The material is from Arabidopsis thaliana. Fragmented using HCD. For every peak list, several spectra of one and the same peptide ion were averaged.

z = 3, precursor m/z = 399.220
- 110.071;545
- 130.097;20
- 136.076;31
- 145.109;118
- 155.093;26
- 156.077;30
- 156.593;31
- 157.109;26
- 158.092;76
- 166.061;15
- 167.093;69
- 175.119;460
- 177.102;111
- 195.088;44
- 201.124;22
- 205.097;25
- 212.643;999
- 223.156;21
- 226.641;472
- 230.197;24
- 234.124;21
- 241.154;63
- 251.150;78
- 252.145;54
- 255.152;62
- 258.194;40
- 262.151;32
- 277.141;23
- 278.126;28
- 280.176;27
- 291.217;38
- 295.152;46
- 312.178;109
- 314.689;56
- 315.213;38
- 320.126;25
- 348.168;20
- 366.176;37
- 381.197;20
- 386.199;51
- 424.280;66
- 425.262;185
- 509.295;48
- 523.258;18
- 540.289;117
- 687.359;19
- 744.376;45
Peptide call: (itraq4)-IGHGFDLHR - 0.99
Chemical formula: C51[13C]3H82N17[15N]O13
Calculated monoisotopic mass: 1194.6380 Da
Backbone bonds with an ion: 8 of 8
Species: Arabidopsis thaliana
Order not fixed by the main ion series: none
Peak assignments:
- 110.071;545 = H immonium
- 130.097;20 = ?
- 136.076;31 = ?
- 145.109;118 = tag ion
- 155.093;26 = ?
- 156.077;30 = ?
- 156.593;31 = y2++
- 157.109;26 = y1-H2O+
- 158.092;76 = y1-NH3+
- 166.061;15 = ?
- 167.093;69 = internal-GH-CO
- 175.119;460 = y1+
- 177.102;111 = internal-GF-CO
- 195.088;44 = internal-GH
- 201.124;22 = ?
- 205.097;25 = internal-GF
- 212.643;999 = ?
- 223.156;21 = internal-LH-CO
- 226.641;472 = b3++
- 230.197;24 = a1+
- 234.124;21 = ?
- 241.154;63 = ?
- 251.150;78 = internal-LH
- 252.145;54 = ?
- 255.152;62 = b4++
- 258.194;40 = b1+
- 262.151;32 = ?
- 277.141;23 = ?
- 278.126;28 = ?
- 280.176;27 = ?
- 291.217;38 = ?
- 295.152;46 = y2-NH3+
- 312.178;109 = y2+
- 314.689;56 = ?
- 315.213;38 = b2+
- 320.126;25 = internal-GFD
- 348.168;20 = ?
- 366.176;37 = internal-DLH
- 381.197;20 = ?
- 386.199;51 = b6++
- 424.280;66 = a3+
- 425.262;185 = y3+
- 509.295;48 = b4+
- 523.258;18 = y4-NH3+
- 540.289;117 = y4+
- 687.359;19 = y5+
- 744.376;45 = y6+